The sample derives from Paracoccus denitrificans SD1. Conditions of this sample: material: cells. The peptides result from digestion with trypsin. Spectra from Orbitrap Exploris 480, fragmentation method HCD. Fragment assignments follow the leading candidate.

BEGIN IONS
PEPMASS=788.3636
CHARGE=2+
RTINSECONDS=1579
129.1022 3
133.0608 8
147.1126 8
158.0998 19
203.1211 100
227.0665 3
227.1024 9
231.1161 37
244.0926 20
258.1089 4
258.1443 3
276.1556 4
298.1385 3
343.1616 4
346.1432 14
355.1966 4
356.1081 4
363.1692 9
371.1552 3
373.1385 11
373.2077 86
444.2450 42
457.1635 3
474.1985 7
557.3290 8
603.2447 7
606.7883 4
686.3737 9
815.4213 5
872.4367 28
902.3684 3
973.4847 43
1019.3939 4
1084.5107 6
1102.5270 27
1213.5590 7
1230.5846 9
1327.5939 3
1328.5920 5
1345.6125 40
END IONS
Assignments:
y1-H2O: 129.1022
y1: 147.1126
a2: 203.1211
internal PE: 227.1024
b2: 231.1161
internal DQ: 244.0926
internal QE: 258.1089
y2-H2O: 258.1443
y2: 276.1556
internal APE: 298.1385
internal VDQ: 343.1616
b3: 346.1432
y3-H2O: 355.1966
internal DQE: 373.1385
y3: 373.2077
y4: 444.2450
b4: 474.1985
y5: 557.3290
b5: 603.2447
y11-H2O++: 606.7883
y6: 686.3737
y7: 815.4213
y8: 872.4367
y9: 973.4847
b9: 1019.3939
y10-H2O: 1084.5107
y10: 1102.5270
y11-NH3: 1213.5590
y11: 1230.5846
y12-H2O: 1327.5939
y12-NH3: 1328.5920
y12: 1345.6125
ID: MVDQETGEEIAPEK
ID confidence: high
Modified residues: none
Calculated monoisotopic mass: 1574.7134 Da
Mass error: -0.5 ppm
Explained intensity: 92%
Bonds covered: 12 of 13
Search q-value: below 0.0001
Source protein: Polyribonucleotide nucleotidyltransferase (pnp, A1B5P9)
Residues: 695-708
Residues whose order the peaks leave open: M1-V2